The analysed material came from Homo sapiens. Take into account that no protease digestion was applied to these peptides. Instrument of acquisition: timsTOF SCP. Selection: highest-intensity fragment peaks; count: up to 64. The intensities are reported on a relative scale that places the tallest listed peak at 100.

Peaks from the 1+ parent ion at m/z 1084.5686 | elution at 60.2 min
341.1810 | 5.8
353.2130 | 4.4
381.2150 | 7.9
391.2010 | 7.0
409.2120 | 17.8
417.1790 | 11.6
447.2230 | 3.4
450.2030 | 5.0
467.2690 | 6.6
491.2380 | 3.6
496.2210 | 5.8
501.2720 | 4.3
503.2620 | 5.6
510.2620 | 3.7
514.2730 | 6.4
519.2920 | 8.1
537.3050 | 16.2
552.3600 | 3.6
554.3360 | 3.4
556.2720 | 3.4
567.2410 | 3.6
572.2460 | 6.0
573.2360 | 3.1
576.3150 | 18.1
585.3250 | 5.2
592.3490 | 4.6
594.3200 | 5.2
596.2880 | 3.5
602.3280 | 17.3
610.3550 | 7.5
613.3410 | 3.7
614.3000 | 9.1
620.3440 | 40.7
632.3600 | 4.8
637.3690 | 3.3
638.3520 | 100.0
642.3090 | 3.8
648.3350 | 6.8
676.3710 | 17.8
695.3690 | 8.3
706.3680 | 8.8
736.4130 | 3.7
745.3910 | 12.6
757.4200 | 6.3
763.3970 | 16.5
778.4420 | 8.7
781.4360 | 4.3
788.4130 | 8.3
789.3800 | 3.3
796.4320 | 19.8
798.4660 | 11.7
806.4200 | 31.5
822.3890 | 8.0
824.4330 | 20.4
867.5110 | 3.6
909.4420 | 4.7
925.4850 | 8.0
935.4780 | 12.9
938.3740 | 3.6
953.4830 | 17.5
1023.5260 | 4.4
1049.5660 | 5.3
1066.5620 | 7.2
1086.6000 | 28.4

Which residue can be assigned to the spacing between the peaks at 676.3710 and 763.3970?
The match is serine (S): gap 87.0260, residue mass 87.0320.

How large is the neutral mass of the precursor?
Neutral mass = 1 × (m/z − 1.00728) = 1083.561 Da.

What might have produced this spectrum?
[-17.0265]-QPLSKTWEL [very high, 99%]

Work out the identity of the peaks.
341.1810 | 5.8 none
353.2130 | 4.4 none
381.2150 | 7.9 a4
391.2010 | 7.0 b4-H2O
409.2120 | 17.8 b4
417.1790 | 11.6 internal TWE
447.2230 | 3.4 y3
450.2030 | 5.0 none
467.2690 | 6.6 none
491.2380 | 3.6 none
496.2210 | 5.8 none
501.2720 | 4.3 none
503.2620 | 5.6 internal SKTW
510.2620 | 3.7 none
514.2730 | 6.4 none
519.2920 | 8.1 b5-H2O
537.3050 | 16.2 b5
552.3600 | 3.6 none
554.3360 | 3.4 none
556.2720 | 3.4 none
567.2410 | 3.6 none
572.2460 | 6.0 none
573.2360 | 3.1 none
576.3150 | 18.1 none
585.3250 | 5.2 none
592.3490 | 4.6 none
594.3200 | 5.2 none
596.2880 | 3.5 none
602.3280 | 17.3 none
610.3550 | 7.5 a6
613.3410 | 3.7 none
614.3000 | 9.1 none
620.3440 | 40.7 b6-H2O
632.3600 | 4.8 none
637.3690 | 3.3 none
638.3520 | 100.0 b6
642.3090 | 3.8 none
648.3350 | 6.8 none
676.3710 | 17.8 y5
695.3690 | 8.3 none
706.3680 | 8.8 none
736.4130 | 3.7 none
745.3910 | 12.6 y6-H2O
757.4200 | 6.3 none
763.3970 | 16.5 y6
778.4420 | 8.7 none
781.4360 | 4.3 none
788.4130 | 8.3 none
789.3800 | 3.3 none
796.4320 | 19.8 a7
798.4660 | 11.7 none
806.4200 | 31.5 b7-H2O
822.3890 | 8.0 none
824.4330 | 20.4 b7
867.5110 | 3.6 none
909.4420 | 4.7 none
925.4850 | 8.0 a8
935.4780 | 12.9 b8-H2O
938.3740 | 3.6 none
953.4830 | 17.5 b8
1023.5260 | 4.4 none
1049.5660 | 5.3 none
1066.5620 | 7.2 precursor-H2O
1086.6000 | 28.4 none

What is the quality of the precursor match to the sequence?
By calculation the m/z is 1084.5673, which means an error of +1.2 ppm.